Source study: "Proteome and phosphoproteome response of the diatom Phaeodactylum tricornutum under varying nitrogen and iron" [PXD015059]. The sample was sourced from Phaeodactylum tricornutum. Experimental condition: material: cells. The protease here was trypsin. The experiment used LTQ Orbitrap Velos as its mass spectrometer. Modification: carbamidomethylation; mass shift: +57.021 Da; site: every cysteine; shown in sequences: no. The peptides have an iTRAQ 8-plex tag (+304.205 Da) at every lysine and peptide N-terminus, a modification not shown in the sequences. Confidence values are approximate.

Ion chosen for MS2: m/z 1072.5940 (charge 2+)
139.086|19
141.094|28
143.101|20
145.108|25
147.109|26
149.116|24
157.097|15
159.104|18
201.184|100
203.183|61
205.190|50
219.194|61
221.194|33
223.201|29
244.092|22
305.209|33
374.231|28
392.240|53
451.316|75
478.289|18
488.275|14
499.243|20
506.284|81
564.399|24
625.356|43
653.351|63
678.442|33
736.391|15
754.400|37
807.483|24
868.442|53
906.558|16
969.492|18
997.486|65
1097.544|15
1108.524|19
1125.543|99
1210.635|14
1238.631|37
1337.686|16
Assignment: SNFTNEQLVENLK [confident, 99%]
Mods: only the fixed ones
Formula: C80[13C]14H154N24[15N]2O30
Monoisotopic mass: 2143.1735 Da
Matched intensity: 61%
Bonds covered: 12 of 12
Residues the ladder does not order: none
Labelled peaks: 244.092: int(NE), 305.209: cleaved tag, 392.240: b1+, 451.316: y1+, 478.289: a2+, 488.275: b2-H2O+, 506.284: b2+, 564.399: y2+, 625.356: a3+, 653.351: b3+, 678.442: y3+, 736.391: b4-H2O+, 754.400: b4+, 807.483: y4+, 868.442: b5+, 906.558: y5+, 969.492: a6+, 997.486: b6+, 1097.544: a7+, 1108.524: b7-NH3+, 1125.543: b7+, 1210.635: a8+, 1238.631: b8+, 1337.686: b9+